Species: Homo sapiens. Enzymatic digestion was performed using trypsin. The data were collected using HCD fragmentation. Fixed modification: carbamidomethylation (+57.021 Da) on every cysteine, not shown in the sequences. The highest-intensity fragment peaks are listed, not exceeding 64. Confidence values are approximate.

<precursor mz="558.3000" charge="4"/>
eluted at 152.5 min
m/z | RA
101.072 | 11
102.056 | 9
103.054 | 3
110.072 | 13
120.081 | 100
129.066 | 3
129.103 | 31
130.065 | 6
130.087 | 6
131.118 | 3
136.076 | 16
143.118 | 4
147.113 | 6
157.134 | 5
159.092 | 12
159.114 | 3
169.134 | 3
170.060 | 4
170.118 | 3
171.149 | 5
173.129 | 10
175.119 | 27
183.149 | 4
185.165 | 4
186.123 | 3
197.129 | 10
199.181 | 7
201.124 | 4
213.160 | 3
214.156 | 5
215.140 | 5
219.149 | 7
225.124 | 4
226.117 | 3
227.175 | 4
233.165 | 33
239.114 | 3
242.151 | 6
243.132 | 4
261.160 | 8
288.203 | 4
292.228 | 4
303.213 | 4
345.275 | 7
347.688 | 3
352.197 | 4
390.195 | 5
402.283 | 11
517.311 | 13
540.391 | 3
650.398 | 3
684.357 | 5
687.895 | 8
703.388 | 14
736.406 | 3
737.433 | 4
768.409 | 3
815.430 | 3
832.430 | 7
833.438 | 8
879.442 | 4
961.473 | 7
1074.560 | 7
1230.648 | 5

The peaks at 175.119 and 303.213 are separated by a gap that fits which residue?
With a residue mass of 128.095, lysine (K) matches the gap of 128.094.

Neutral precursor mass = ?
The neutral mass is 2229.171 Da, from (m/z − 1.00728) × 4.

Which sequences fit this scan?
FLQLLM[Oxidation]THGVLEEWDVKR
Est. probability: 99%

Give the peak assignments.
  101.072 imm. Q
  102.056 imm. E
  110.072 imm. H
  120.081 imm. F
  159.092 imm. W
  175.119 y(1)
  185.165 internal VL-CO
  199.181 internal LL-CO
  213.160 internal VL
  214.156 internal LQ-CO
  215.140 internal LE-CO
  225.124 internal LE-H2O
  227.175 internal LL
  233.165 a(2)
  239.114 internal TH
  242.151 internal LQ
  243.132 internal LE
  261.160 b(2)
  303.213 y(2)
  352.197 y(5)^2
  402.283 y(3)
  517.311 y(4)
  684.357 y(11)^2
  703.388 y(5)
  832.430 y(6)
  961.473 y(7)
  1074.560 y(8)
  1230.648 y(10)

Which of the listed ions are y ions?
y1, y2, y3, y4, y5, y6, y7, y8, y10 and y11.

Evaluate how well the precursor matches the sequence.
Expected m/z 558.2977; deviation +4.2 ppm.

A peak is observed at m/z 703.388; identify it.
m/z 703.388 is identified as y(5), representing the last 5 residues (WDVKR), charge 1+.

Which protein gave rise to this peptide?
Non-structural maintenance of chromosomes element 1 homolog (NSMCE1, Q8WV22), residues 18 to 35.